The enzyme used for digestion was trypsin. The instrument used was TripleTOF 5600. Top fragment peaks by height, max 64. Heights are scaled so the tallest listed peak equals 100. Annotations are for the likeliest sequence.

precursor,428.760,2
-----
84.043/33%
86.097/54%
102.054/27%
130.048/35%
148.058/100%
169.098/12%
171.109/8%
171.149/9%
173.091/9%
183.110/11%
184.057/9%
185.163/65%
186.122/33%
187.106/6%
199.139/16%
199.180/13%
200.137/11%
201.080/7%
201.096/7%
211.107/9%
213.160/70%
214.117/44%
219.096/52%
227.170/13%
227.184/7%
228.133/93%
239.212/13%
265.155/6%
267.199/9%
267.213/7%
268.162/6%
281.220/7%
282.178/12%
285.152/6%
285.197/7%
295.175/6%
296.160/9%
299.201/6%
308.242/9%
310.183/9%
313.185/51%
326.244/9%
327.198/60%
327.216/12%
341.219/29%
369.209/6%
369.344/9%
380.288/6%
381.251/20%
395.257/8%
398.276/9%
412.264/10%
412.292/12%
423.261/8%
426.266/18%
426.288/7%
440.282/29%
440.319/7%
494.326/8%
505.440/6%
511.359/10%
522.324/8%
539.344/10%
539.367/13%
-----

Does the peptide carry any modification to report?
None.

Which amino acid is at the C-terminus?
Glutamate, i.e. E.

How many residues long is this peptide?
8 residues in total.

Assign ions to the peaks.
E-H2O immonium	84.043
L/I immonium	86.097
E immonium	102.054
y1-H2O	130.048
y1	148.058
a2	185.163
b2	213.160
y2	219.096
int(NVV)	313.185
b3	326.244
int(INV)	327.198
int(IIN)	341.219
a4	412.292
b4-NH3	423.261
int(INVV)	426.266
b4	440.282
a5	511.359
b5-NH3	522.324
b5	539.344

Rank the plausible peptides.
VIINVVAE
Posterior probability: 0.98
Other contenders: none close

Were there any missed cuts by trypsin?
No.

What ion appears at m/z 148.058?
Assignment for m/z 148.058: y1, i.e. the last residue (E), charge 1+.